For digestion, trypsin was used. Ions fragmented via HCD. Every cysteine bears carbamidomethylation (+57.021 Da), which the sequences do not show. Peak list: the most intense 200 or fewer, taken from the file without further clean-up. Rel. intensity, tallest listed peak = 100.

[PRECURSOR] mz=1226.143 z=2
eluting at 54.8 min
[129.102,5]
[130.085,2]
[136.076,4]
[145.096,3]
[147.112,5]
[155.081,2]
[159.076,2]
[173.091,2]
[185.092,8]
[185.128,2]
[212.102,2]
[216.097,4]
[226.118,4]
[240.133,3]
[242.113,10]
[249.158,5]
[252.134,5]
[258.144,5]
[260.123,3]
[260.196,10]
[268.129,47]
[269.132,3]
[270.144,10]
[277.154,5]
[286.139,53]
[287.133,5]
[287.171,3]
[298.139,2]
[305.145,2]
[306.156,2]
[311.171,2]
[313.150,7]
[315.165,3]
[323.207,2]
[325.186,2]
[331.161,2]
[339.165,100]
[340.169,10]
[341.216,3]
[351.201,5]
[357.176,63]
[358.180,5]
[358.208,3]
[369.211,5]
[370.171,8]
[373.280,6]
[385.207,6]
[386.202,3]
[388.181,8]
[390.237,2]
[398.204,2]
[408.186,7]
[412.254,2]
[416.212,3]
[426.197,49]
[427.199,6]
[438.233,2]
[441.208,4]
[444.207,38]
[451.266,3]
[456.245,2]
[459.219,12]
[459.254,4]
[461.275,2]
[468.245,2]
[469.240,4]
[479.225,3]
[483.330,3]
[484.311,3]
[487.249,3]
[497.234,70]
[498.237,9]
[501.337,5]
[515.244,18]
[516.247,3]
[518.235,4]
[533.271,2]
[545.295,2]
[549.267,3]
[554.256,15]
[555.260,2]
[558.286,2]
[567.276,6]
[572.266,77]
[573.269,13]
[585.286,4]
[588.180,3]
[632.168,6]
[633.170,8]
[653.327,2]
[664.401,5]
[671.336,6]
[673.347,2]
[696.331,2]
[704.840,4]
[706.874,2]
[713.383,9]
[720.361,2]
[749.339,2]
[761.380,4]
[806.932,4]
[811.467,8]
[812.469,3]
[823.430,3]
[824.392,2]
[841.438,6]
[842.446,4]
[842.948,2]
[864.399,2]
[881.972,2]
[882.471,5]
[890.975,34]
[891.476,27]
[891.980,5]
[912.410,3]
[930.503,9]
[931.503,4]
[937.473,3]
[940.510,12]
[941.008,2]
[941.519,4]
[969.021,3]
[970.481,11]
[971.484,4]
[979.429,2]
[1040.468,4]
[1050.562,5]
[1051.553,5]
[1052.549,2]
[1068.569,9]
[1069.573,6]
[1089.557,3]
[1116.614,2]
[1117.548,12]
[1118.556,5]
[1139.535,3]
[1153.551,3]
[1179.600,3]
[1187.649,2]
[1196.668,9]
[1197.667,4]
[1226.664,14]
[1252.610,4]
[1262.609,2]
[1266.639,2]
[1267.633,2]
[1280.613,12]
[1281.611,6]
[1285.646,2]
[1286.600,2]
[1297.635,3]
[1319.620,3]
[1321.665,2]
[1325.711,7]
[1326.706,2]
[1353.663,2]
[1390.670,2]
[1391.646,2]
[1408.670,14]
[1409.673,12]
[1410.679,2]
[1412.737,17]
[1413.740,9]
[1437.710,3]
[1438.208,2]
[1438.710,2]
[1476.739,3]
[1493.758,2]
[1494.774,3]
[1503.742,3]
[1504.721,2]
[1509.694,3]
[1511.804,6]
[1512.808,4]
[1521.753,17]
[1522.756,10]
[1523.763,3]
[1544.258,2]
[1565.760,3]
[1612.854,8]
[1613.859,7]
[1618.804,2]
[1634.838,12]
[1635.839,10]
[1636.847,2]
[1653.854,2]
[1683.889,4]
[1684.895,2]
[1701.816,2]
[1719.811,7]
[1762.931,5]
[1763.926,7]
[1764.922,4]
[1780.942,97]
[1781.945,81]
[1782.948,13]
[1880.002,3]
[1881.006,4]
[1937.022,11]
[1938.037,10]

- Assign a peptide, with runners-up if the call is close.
  [Acetyl]-AATASAGVPATVSEKQEFYQLLK - 99%

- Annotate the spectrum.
  y1 at 147.112 | y2 at 260.196 | y3 at 373.280 | y4 at 501.337 | y5 at 664.401 | y6 at 811.467 | y7 at 940.510 | y8 at 1068.569 | y9 at 1196.668 | y10 at 1325.711 | y11 at 1412.737 | y11++ at 706.874 | y12 at 1511.804 | y13 at 1612.854 | y13++ at 806.932 | y14 at 1683.889 | y15 at 1780.942 | y15++ at 890.975 | y16 at 1880.002 | y17 at 1937.022 | y17++ at 969.021 | b2 at 185.092 | b3 at 286.139 | b4 at 357.176 | b5 at 444.207 | b6 at 515.244 | b7 at 572.266 | b8 at 671.336 | y1-H2O at 129.102 | y1-NH3 at 130.085 | y4-H2O at 483.330 | y4-NH3 at 484.311 | y8-H2O at 1050.562 | y12-NH3 at 1494.774 | y15-H2O at 1762.931 | y15-NH3 at 1763.926 | y15-H2O++ at 881.972 | b3-H2O at 268.129 | b4-H2O at 339.165 | b5-H2O at 426.197 | b6-H2O at 497.234 | b7-H2O at 554.256 | b8-H2O at 653.327 | b16-H2O at 1493.758 | a3 at 258.144 | a5 at 416.212 | a6 at 487.249 | AT-CO internal at 145.096 | AT-H2O internal at 155.081 | AS internal at 159.076 | AT internal at 173.091 | SAG internal at 216.097 | TAS-H2O internal at 242.113 | PAT-H2O internal at 252.134 | TAS internal at 260.123 | PAT internal at 270.144 | ASAG internal at 287.133 | SAGV internal at 315.165 | AGVP internal at 325.186 | ATAS internal at 331.161 | VPAT internal at 369.211 | EKQ internal at 386.202 | PATVS internal at 456.245 | KQEF internal at 533.271 | PATVSE internal at 585.286 | imm. Y at 136.076 | b3-H2O isotope at 269.132 | b4-H2O isotope at 340.169 | b4 isotope at 358.180 | b5-H2O isotope at 427.199 | b6-H2O isotope at 498.237 | b6 isotope at 516.247 | b7-H2O isotope at 555.260 | b7 isotope at 573.269 | y6 isotope at 812.469 | y15++ isotope at 891.476 | y15++ 2nd isotope at 891.980 | y7 isotope at 941.519 | y8 isotope at 1069.573 | y9 isotope at 1197.667 | y10 isotope at 1326.706 | y11 isotope at 1413.740 | y12 isotope at 1512.808 | y13 isotope at 1613.859 | y14 isotope at 1684.895 | y15-NH3 isotope at 1764.922 | y15 isotope at 1781.945 | y15 2nd isotope at 1782.948 | y16 isotope at 1881.006 | y17 isotope at 1938.037

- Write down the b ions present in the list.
  b2, b3, b4, b5, b6, b7 and b8.

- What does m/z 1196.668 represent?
  m/z: 1196.668 | Ion: y9 | Description: the last 9 residues (KQEFYQLLK), charge 1+

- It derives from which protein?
  Ran-binding protein 6 (RANBP6, O60518), residues 2 to 24.